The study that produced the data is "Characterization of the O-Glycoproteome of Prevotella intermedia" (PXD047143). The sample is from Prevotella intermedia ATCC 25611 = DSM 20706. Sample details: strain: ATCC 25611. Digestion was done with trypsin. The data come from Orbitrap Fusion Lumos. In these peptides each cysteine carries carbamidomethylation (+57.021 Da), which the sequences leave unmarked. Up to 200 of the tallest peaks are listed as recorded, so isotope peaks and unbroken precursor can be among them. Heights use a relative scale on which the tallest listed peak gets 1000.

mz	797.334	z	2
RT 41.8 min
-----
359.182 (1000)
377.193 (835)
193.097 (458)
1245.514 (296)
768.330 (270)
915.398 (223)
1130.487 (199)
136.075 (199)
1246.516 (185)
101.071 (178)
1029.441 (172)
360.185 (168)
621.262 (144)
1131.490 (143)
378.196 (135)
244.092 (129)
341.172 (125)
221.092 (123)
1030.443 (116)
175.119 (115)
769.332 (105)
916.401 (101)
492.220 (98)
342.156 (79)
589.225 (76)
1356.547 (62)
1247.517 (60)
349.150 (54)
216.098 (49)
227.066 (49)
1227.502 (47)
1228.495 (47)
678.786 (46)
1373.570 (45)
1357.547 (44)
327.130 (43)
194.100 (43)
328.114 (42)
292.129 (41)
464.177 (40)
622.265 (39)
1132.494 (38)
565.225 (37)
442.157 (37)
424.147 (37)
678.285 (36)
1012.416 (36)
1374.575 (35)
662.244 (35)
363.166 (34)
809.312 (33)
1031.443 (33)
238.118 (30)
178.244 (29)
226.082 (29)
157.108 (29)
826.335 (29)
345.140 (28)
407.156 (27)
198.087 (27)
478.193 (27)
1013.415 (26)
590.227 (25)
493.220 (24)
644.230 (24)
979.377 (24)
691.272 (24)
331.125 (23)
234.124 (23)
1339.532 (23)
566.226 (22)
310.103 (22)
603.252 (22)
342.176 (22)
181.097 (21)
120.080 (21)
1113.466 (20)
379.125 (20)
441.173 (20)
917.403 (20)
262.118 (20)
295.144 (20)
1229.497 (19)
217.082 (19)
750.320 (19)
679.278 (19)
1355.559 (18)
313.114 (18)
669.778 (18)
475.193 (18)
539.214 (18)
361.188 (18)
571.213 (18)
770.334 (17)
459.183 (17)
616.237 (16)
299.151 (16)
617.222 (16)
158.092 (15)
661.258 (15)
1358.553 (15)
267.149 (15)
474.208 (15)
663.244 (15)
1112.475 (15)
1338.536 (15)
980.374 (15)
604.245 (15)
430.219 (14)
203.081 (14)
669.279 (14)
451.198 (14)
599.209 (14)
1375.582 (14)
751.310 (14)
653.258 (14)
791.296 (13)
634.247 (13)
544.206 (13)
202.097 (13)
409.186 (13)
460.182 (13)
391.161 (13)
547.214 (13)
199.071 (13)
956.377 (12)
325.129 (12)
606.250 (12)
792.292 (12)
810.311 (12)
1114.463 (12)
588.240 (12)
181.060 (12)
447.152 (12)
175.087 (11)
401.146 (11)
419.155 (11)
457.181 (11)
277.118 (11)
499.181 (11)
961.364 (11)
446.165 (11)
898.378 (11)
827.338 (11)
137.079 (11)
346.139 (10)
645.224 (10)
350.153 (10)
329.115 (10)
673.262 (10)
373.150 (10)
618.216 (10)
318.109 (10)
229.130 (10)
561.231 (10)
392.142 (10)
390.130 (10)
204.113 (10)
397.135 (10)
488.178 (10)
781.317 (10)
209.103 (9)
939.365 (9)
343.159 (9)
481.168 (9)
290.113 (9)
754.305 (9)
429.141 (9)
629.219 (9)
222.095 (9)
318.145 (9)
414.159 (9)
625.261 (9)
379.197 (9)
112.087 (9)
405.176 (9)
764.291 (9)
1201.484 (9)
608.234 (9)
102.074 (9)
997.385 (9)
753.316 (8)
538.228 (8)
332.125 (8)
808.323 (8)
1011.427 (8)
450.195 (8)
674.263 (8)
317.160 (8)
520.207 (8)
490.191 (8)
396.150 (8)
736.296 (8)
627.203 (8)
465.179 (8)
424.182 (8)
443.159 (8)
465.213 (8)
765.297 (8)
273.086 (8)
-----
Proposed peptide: GYQDTNFFEDW[Oxidation]R
Confidence: 0.90
Modifications: oxidation on W11
Cleavages seen: 10 of 11
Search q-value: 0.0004
Stretches of unproven order: G1-Y2
Ion assignments: {"101.07": "Q immonium", "102.07": "Q immonium iso1", "112.09": "R-NH3 immonium", "120.08": "F immonium", "136.08": "Y immonium", "137.08": "Y immonium iso1", "157.11": "y1-H2O", "158.09": "y1-NH3", "175.12": "y1", "193.10": "a2", "194.10": "a2 iso1", "198.09": "int TN-H2O", "199.07": "int DT-H2O", "203.08": "b2-H2O", "216.10": "int TN", "217.08": "int DT", "221.09": "b2", "222.10": "b2 iso1", "234.12": "int NF-CO", "244.09": "int QD", "262.12": "int NF", "267.15": "int FF-CO", "277.12": "int FE", "290.11": "int DW[Oxidation]-CO", "292.13": "int YQ", "295.14": "int FF", "313.11": "int DTN-H2O", "318.11": "int DW[Oxidation]", "327.13": "int QDT-H2O", "331.13": "int DTN", "332.13": "int DTN iso1", "345.14": "int QDT", "349.15": "b3", "350.15": "b3 iso1", "359.18": "y2-H2O", "360.19": "y2-H2O iso1", "361.19": "y2-H2O iso2", "363.17": "int TNF", "377.19": "y2", "378.20": "y2 iso1", "379.20": "y2 iso2", "392.14": "int FED", "407.16": "int YQD", "409.19": "int NFF", "446.17": "b4-H2O", "447.15": "b4-NH3", "459.18": "int QDTN", "464.18": "b4", "465.18": "b4 iso1", "474.21": "y3-H2O", "475.19": "y3-NH3", "478.19": "int DTNF", "492.22": "y3", "493.22": "y3 iso1", "538.23": "int NFFE", "539.21": "int FFED", "547.21": "b5-H2O", "565.23": "b5", "566.23": "b5 iso1", "603.25": "y4-H2O", "621.26": "y4", "622.27": "y4 iso1", "661.26": "b6-H2O", "662.24": "b6-NH3", "663.24": "b6-NH3 iso1", "678.29": "y10-H2O++", "678.79": "y10-H2O++ iso1", "750.32": "y5-H2O", "751.31": "y5-NH3", "768.33": "y5", "769.33": "y5 iso1", "770.33": "y5 iso2", "808.32": "b7-H2O", "809.31": "b7-NH3", "810.31": "b7-NH3 iso1", "826.34": "b7", "827.34": "b7 iso1", "898.38": "y6-NH3", "915.40": "y6", "916.40": "y6 iso1", "917.40": "y6 iso2", "956.38": "b8-NH3", "1011.43": "y7-H2O", "1012.42": "y7-NH3", "1013.42": "y7-NH3 iso1", "1029.44": "y7", "1030.44": "y7 iso1", "1031.44": "y7 iso2", "1112.48": "y8-H2O", "1113.47": "y8-NH3", "1114.46": "y8-NH3 iso1", "1130.49": "y8", "1131.49": "y8 iso1", "1132.49": "y8 iso2", "1227.50": "y9-H2O", "1228.50": "y9-H2O iso1", "1229.50": "y9-H2O iso2", "1245.51": "y9", "1246.52": "y9 iso1", "1247.52": "y9 iso2", "1355.56": "y10-H2O", "1356.55": "y10-NH3", "1357.55": "y10-NH3 iso1", "1358.55": "y10-NH3 iso2", "1373.57": "y10", "1374.58": "y10 iso1", "1375.58": "y10 iso2"}